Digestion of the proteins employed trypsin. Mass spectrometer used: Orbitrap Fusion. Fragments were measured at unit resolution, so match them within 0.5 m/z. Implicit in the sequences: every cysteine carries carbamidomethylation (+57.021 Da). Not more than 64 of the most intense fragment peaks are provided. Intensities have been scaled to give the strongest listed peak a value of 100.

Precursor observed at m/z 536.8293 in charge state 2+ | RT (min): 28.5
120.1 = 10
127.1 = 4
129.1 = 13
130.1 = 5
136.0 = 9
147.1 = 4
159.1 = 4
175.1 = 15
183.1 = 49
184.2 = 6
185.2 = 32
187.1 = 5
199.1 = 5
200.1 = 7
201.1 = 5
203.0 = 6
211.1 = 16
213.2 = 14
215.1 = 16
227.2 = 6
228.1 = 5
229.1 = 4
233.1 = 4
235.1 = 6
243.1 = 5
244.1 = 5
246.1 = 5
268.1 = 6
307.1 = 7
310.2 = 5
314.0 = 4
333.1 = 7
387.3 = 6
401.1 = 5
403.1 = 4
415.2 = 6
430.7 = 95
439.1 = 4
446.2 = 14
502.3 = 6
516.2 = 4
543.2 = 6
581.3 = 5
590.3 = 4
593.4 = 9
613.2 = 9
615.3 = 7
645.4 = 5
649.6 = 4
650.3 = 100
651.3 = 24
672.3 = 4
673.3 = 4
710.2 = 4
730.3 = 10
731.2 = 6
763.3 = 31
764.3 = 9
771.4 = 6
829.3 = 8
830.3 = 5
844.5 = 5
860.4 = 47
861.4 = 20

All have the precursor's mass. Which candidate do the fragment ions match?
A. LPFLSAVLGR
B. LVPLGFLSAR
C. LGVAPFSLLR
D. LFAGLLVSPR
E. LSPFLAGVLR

Pick B, LVPLGFLSAR. Matching b and y ions: 2 for A, 11 for B, 3 for C, 3 for D and 3 for E.

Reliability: 0.99
Annotation:
- y1 +R, 175.1
- y2 +A, 246.1
- y3 +S, 333.1
- y4 +L, 446.2
- y5 +F, 593.4
- y6 +G, 650.3
- y7 +L, 763.3
- y8 +P, 860.4
- y8++, 430.7
- b2 +LV, 213.2
- b3 +P, 310.2
- a2, 185.2
- imm. F, 120.1
- y6 isotope, 651.3
- y7 isotope, 764.3
- y8 isotope, 861.4